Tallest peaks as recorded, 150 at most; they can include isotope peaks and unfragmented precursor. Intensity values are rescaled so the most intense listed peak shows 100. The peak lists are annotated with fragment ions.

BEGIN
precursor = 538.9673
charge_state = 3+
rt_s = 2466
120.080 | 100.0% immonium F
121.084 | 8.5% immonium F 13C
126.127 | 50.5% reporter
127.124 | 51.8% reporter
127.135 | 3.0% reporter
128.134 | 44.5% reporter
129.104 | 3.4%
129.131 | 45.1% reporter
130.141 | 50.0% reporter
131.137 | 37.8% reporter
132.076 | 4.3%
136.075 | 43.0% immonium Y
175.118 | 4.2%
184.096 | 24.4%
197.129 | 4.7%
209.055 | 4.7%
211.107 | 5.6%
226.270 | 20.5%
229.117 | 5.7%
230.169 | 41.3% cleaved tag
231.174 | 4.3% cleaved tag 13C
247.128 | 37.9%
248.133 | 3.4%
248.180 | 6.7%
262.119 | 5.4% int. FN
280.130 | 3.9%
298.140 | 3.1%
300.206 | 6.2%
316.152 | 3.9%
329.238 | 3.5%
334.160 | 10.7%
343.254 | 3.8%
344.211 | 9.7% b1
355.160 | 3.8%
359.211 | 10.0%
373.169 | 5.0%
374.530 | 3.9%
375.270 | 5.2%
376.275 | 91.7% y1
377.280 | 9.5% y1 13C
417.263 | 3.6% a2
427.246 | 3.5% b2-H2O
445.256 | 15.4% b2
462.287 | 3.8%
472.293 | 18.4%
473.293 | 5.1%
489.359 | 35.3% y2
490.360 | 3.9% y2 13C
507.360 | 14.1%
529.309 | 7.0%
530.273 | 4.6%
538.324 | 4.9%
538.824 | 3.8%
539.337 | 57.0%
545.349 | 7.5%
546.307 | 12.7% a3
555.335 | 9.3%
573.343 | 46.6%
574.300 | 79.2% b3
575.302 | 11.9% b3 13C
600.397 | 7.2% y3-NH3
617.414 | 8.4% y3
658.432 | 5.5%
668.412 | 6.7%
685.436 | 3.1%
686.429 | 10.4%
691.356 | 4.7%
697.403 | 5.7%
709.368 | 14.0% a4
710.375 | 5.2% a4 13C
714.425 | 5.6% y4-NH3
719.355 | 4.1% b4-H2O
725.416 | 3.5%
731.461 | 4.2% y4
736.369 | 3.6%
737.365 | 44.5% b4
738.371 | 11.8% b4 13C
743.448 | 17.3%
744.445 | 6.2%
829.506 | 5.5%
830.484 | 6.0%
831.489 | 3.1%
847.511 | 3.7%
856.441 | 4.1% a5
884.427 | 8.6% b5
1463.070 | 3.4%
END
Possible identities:
#1 [+229.1629]-NTEYFNQLK[+229.1629] (99%)
Modifications: a TMT 6/10/11-plex tag on the N-terminus and a TMT 6/10/11-plex tag on K9
Chemical formula: C68[13C]8H117N15[15N]2O21
Theoretical neutral mass: 1613.8819 Da
Precursor mass error: -1.1 ppm
Explained intensity: 66%
Species: Homo sapiens
Precursor neutral mass: 1613.880 Da
Residues whose order the peaks leave open: none

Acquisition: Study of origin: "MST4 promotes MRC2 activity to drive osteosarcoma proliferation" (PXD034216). The sample under study is from Homo sapiens. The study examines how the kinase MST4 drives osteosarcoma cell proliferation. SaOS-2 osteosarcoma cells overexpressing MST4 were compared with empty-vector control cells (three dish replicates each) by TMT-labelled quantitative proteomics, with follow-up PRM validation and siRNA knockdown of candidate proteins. Sample conditions: strain: SaOS-2; material: osteosarcoma cells; tmt mix: MST4 overexpression and empty vector control, three replicates each. Peptides were generated by digestion with trypsin. Data were collected with HCD fragmentation on Orbitrap Fusion.